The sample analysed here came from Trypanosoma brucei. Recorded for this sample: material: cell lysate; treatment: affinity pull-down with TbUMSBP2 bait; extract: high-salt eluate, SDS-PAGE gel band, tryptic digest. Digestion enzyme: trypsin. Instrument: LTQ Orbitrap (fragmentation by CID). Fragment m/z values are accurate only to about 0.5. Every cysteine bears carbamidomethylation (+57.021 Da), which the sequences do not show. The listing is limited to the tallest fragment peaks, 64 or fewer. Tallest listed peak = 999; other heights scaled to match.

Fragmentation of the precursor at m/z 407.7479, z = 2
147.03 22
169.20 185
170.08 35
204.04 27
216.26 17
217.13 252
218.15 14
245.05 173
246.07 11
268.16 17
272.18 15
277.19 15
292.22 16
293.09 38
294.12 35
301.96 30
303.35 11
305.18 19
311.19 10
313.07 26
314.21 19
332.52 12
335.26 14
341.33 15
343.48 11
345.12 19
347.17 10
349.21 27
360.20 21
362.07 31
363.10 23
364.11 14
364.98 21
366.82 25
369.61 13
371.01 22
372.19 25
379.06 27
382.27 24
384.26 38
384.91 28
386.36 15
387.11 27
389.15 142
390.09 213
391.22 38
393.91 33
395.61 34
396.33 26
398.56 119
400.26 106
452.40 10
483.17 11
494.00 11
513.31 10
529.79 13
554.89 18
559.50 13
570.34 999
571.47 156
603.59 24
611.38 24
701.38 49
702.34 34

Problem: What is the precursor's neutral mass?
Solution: M = (m/z − 1.00728) × 2 = 813.481 Da.

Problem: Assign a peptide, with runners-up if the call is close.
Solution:
#1 LMGLPVGK, 99%

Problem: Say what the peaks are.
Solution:
147.03 → y1
204.04 → y2
400.26 → y4
570.34 → y6
701.38 → y7
245.05 → b2
611.38 → b6
217.13 → a2
398.56 → precursor-18^2+
571.47 → y6 isotope

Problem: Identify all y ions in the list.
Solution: y1, y2, y4, y6 and y7.